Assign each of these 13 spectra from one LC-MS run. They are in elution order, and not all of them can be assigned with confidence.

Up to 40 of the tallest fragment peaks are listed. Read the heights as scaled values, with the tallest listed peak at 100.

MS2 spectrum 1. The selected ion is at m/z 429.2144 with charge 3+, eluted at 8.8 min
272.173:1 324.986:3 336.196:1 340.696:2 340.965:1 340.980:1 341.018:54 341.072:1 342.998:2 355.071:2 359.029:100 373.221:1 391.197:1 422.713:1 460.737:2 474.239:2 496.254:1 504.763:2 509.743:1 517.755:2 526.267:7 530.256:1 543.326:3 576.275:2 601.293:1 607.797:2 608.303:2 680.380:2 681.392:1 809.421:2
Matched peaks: y2 272.173 | y6^2+ 340.696 | y3 373.221 | y8-NH3^2+ 460.737 | y9-NH3^2+ 517.755 | y9^2+ 526.267 | y5 543.326 | y10^2+ 607.797 | y6 680.380 | y7 809.421
Match: AYNQEHGITPR
ID confidence: 0.90
Other candidates: none close
Theoretical neutral mass: 1284.6211 Da; Intensity explained: 12%; Bond coverage: 7 of 10

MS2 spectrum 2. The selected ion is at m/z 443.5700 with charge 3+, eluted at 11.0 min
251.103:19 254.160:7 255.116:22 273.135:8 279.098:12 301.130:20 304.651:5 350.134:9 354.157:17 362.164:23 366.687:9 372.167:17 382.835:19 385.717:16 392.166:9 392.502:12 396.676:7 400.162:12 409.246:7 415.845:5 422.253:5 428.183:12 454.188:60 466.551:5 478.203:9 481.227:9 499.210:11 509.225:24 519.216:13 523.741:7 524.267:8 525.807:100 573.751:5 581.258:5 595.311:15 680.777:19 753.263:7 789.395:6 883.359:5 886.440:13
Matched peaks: a2 251.103 | b2 279.098 | int(PRPA) 422.253 | y10^2+ 525.807
Match: YDPRPAPQASVK
ID confidence: 0.60
Other candidates: none close

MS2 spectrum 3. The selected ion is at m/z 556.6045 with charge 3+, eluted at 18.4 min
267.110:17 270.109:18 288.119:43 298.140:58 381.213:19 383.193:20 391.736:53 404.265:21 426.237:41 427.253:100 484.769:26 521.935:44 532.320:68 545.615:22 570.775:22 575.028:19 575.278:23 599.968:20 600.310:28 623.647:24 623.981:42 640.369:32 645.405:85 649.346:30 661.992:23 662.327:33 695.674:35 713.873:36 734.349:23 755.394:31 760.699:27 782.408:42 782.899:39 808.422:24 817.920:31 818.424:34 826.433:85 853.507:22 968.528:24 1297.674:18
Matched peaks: y7 818.424
Match: YVEANWSSDAIKER
ID confidence: 0.60
Other candidates: none close
Probable co-eluting peptide: ADTLKPEAPNPDTDAYAHESELDAHLQTKR [z=6] - b3 288.119 | y3 404.265 | y4 532.320 | y5 645.405 | b7 755.394 | b8 826.433 | y8 968.528

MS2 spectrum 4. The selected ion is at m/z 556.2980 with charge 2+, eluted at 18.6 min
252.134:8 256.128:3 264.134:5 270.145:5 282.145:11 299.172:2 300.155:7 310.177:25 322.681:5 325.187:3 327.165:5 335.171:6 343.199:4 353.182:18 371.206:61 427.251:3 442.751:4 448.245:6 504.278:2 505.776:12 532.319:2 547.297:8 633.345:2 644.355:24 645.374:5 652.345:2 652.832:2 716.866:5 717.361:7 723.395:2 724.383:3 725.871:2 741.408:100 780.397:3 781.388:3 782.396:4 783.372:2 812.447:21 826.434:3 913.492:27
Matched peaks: int(PPG) 252.134 | int(PTA) 270.145 | b3-H2O 282.145 | b3 300.155 | y6^2+ 322.681 | b4-H2O 353.182 | y7^2+ 371.206 | y9-H2O^2+ 448.245 | y10^2+ 505.776 | y5 547.297 | y6 644.355 | y7-NH3 724.383 | y7 741.408 | y8 812.447 | y9 913.492
Match: TPTAPPGIMAR
ID confidence: 0.99
Other candidates: none close
Theoretical neutral mass: 1110.5856 Da; Intensity explained: 75%; Bond coverage: 6 of 10

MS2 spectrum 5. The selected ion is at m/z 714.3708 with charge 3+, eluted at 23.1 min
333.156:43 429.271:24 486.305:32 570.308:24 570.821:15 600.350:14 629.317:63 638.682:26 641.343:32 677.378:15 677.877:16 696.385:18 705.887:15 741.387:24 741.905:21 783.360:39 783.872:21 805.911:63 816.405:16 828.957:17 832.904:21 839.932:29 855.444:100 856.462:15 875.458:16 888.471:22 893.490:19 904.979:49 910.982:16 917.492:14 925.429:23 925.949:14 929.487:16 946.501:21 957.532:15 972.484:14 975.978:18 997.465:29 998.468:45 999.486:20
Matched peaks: b3 333.156 | y4 486.305 | y10^2+ 570.308 | y13^2+ 741.387 | y14^2+ 805.911 | y15^2+ 855.444 | y16^2+ 904.979
Match: FGQVVEQVDVPRDADTPIR
ID confidence: 0.90
Other candidates: none close
Theoretical neutral mass: 2140.0913 Da; Intensity explained: 32%; Bond coverage: 6 of 18

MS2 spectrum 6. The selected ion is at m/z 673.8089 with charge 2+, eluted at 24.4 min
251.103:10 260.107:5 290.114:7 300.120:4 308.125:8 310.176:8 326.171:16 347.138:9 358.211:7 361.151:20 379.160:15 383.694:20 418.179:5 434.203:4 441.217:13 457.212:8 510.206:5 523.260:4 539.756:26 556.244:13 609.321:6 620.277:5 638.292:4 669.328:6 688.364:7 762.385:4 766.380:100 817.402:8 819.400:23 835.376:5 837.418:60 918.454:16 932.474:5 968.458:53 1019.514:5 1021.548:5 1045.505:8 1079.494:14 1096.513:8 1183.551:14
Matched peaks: b2 251.103 | int(QM) 260.107 | y2 310.176 | int(PLD) 326.171 | int(SQM) 347.138 | b3-H2O 361.151 | b3 379.160 | y6^2+ 383.694 | y3 441.217 | int(PLDM) 457.212 | b4 510.206 | y9-H2O^2+ 539.756 | y4 556.244 | int(PLDMY) 620.277 | y5 669.328 | y6 766.380 | y7-H2O 819.400 | y7 837.418 | y8 968.458 | y9-NH3 1079.494 | y9 1096.513 | y10 1183.551
Match: YSQMAPLDMYK
ID confidence: 0.99
Other candidates: none close
Theoretical neutral mass: 1345.6046 Da; Intensity explained: 80%; Bond coverage: 9 of 10

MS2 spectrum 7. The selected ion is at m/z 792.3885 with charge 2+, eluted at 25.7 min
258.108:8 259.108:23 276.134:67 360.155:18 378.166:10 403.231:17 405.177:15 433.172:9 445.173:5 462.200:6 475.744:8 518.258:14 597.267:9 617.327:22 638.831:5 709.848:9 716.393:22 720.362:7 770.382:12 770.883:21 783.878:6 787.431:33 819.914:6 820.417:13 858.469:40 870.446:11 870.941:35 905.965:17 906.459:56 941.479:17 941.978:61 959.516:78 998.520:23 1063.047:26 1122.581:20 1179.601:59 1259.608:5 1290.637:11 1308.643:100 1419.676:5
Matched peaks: int(QE) 258.108 | b2-NH3 259.108 | b2 276.134 | y3 403.231 | b3 405.177 | b4-NH3 445.173 | b4 462.200 | y4 518.258 | y5 617.327 | y13-H2O^2+ 709.848 | y6 716.393 | parent-NH3^2+ 783.878 | y7 787.431 | y8 858.469 | y9 959.516 | y10 1122.581 | y11 1179.601 | y12-H2O 1290.637 | y12 1308.643 | y13-NH3 1419.676
Match: FQEGYTAAVVDLDR
ID confidence: 0.99
Other candidates: none close
Theoretical neutral mass: 1582.7627 Da; Intensity explained: 60%; Bond coverage: 10 of 13

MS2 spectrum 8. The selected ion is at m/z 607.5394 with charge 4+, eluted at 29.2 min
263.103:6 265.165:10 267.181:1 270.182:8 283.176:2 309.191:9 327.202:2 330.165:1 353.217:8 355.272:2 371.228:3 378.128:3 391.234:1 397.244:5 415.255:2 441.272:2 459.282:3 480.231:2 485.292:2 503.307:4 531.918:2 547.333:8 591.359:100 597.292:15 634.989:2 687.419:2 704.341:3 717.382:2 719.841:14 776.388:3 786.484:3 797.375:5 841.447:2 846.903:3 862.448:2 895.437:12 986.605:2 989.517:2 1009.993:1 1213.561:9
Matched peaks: b2 263.103 | y13^3+ 531.918 | y15^3+ 597.292 | y16^3+ 634.989 | y11^2+ 704.341 | y13^2+ 797.375 | y14^2+ 846.903 | y15^2+ 895.437
Match: FDFDIPVGEHGDNYDRYLVR
ID confidence: 0.90
Other candidates: none close
Theoretical neutral mass: 2426.1291 Da; Intensity explained: 18%; Bond coverage: 6 of 19

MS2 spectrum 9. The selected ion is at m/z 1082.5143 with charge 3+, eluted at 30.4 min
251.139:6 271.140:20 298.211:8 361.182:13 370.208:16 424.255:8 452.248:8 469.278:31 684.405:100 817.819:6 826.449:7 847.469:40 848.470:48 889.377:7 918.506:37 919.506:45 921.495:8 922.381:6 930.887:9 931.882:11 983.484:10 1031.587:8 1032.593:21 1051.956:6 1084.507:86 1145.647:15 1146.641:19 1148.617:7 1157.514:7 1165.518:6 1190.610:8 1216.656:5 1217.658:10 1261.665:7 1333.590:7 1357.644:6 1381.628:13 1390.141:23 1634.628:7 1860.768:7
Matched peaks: int(VGN) 271.140 | b3 298.211 | y3 361.182 | int(VVGN) 370.208 | b5-NH3 452.248 | b5 469.278 | y6 684.405 | b8 826.449 | y7 847.469 | y8 918.506 | y9 1031.587 | y10 1145.647 | y10 13C 1146.641 | y11 1216.656
Match: VVVGNPPYSEGQESENDNNANLAYPLLDAR
ID confidence: 0.90
Other candidates: none close
Theoretical neutral mass: 3244.5273 Da; Intensity explained: 46%; Bond coverage: 10 of 29

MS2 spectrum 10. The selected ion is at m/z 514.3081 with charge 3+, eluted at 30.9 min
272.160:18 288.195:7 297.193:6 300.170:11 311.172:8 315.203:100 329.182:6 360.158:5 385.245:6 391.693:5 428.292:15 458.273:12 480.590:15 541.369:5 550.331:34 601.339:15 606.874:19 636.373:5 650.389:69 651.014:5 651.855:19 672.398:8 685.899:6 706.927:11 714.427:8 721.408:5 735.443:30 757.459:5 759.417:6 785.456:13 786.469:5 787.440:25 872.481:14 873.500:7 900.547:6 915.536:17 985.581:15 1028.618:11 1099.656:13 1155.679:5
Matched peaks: int(SIA) 272.160 | y3-H2O 297.193 | b4-H2O 311.172 | y3 315.203 | b4 329.182 | int(DMI) 360.158 | int(ISIA) 385.245 | y4 428.292 | y8^2+ 458.273 | y5 541.369 | y10^2+ 550.331 | y11^2+ 606.874 | y12^2+ 650.389 | y13^2+ 706.927 | y14^2+ 735.443 | y7 787.440 | y8 915.536 | y9 1028.618 | y10 1099.656
Match: AGISIALKDMIIPAK
ID confidence: 0.99
Other candidates: none close
Theoretical neutral mass: 1539.9058 Da; Intensity explained: 69%; Bond coverage: 11 of 14

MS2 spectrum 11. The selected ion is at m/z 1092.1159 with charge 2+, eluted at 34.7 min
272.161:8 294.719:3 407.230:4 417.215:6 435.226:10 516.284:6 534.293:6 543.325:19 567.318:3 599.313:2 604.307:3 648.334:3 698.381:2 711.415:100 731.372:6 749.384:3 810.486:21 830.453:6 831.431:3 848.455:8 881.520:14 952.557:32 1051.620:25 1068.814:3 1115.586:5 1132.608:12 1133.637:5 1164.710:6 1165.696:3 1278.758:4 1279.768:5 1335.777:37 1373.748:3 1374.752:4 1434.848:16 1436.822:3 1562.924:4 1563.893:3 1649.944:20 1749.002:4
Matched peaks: b3 272.161 | a4 407.230 | b4-H2O 417.215 | b4 435.226 | b5-H2O 516.284 | b5 534.293 | y5 543.325 | y7 711.415 | b7-H2O 731.372 | b7 749.384 | y8 810.486 | b8-H2O 830.453 | b8-NH3 831.431 | b8 848.455 | y9 881.520 | y10 952.557 | y11 1051.620 | b11-NH3 1115.586 | b11 1132.608 | y12 1164.710 | y13 1278.758 | y13 13C 1279.768 | y14 1335.777 | b14 1373.748 | b14 13C 1374.752 | y15 1434.848 | y16 1562.924 | y17 1649.944 | y18 1749.002
Match: TVAYVSQVGNLVAAVPAPGLTR
ID confidence: 0.99
Other candidates: none close
Theoretical neutral mass: 2182.2110 Da; Intensity explained: 92%; Bond coverage: 14 of 21

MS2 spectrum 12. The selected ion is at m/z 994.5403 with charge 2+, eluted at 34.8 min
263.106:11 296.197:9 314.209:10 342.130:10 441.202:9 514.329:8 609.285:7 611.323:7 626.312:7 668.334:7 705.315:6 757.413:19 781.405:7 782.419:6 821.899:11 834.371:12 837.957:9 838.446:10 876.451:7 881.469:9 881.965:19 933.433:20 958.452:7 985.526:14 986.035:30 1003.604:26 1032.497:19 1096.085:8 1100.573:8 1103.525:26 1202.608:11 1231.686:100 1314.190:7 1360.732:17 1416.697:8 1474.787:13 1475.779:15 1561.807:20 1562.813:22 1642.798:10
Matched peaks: b3-H2O 296.197 | b3 314.209 | b5 514.329 | b7 757.413 | y13^2+ 781.405 | y14^2+ 837.957 | y15^2+ 881.469 | y15^2+ 13C 881.965 | parent-H2O^2+ 985.526 | parent-NH3^2+ 986.035 | y8 1003.604 | y10 1231.686 | y11 1360.732 | y12 1474.787 | y12 13C 1475.779 | y13 1561.807 | y13 13C 1562.813
Match: LLSLSNEPMPLLETFKR
ID confidence: 0.90
Other candidates: none close
Theoretical neutral mass: 1987.0812 Da; Intensity explained: 60%; Bond coverage: 7 of 16

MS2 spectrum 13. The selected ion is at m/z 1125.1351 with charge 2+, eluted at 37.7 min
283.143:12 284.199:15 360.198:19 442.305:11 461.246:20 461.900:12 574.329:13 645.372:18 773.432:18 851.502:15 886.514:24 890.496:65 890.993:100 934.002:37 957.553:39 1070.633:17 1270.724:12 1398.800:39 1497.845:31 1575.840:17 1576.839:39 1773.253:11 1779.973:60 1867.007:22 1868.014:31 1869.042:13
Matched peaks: int(PGQ) 283.143 | b3 284.199 | y3 360.198 | y4 461.246 | y5 574.329 | y6 645.372 | y7 773.432 | b9 851.502 | y8 886.514 | y17^2+ 890.496 | y17^2+ 13C 890.993 | y18^2+ 934.002 | y9 957.553 | y10 1070.633 | y12 1270.724 | y14 1497.845 | y17 1779.973 | y18 1867.007 | y18 13C 1868.014
Match: LGIVSPGQVQEALALQALTGQR
ID confidence: 0.99
Other candidates: none close
Theoretical neutral mass: 2248.2539 Da; Intensity explained: 80%; Bond coverage: 14 of 21

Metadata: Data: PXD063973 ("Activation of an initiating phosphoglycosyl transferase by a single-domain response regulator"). In terms of species, the sample is from Myxococcus xanthus DK 1622. Sample conditions: strain: DK1622 background; material: cells. Digestion was done with trypsin. Spectra were recorded on Orbitrap Exploris 480 using HCD fragmentation.